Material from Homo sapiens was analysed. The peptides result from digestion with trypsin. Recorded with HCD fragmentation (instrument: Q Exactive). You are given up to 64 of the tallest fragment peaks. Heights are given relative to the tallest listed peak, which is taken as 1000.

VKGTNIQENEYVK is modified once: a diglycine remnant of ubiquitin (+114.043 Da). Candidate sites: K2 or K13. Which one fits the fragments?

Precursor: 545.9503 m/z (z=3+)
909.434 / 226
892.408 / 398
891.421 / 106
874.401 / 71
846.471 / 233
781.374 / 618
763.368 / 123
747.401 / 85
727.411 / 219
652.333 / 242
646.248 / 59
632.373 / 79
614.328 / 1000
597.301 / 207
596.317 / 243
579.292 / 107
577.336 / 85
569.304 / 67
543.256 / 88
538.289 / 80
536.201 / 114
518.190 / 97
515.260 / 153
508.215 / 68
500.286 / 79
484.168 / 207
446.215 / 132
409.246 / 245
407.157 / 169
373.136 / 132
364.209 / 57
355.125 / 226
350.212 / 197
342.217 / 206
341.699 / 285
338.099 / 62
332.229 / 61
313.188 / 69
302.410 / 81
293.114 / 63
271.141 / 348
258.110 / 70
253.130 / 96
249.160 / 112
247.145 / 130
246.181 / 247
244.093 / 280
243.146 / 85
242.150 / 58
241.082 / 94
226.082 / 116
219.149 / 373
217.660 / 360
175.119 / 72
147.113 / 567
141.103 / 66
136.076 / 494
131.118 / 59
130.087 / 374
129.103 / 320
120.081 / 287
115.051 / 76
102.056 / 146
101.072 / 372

The modification is placed on K2, which gives VK(+114.04)GTNIQENEYVK. The signal assigned to y1 at 147.113, b5 at 614.328 and y6 at 781.374 is compatible with K2 and not with K13.

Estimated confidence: high, 99%
Peak labels: 101.072 = Imm-Q, 102.056 = Imm-E, 129.103 = y1-H2O, 130.087 = y1-NH3, 136.076 = Imm-Y, 147.113 = y1, 226.082 = internal-EN-H2O, 242.150 = internal-IQ, 244.093 = internal-EN, 246.181 = y2, 258.110 = internal-QE, 293.114 = internal-EY, 342.217 = b2, 355.125 = internal-ENE-H2O, 364.209 = b6++, 373.136 = internal-ENE, 407.157 = internal-NEY, 409.246 = y3, 446.215 = y7-H2O++, 500.286 = b4, 515.260 = internal-K(+114.04)GTN, 536.201 = internal-ENEY, 538.289 = y4, 596.317 = b5-H2O, 597.301 = b5-NH3, 614.328 = b5, 652.333 = y5, 727.411 = b6, 763.368 = y6-H2O, 781.374 = y6, 891.421 = y7-H2O, 892.408 = y7-NH3, 909.434 = y7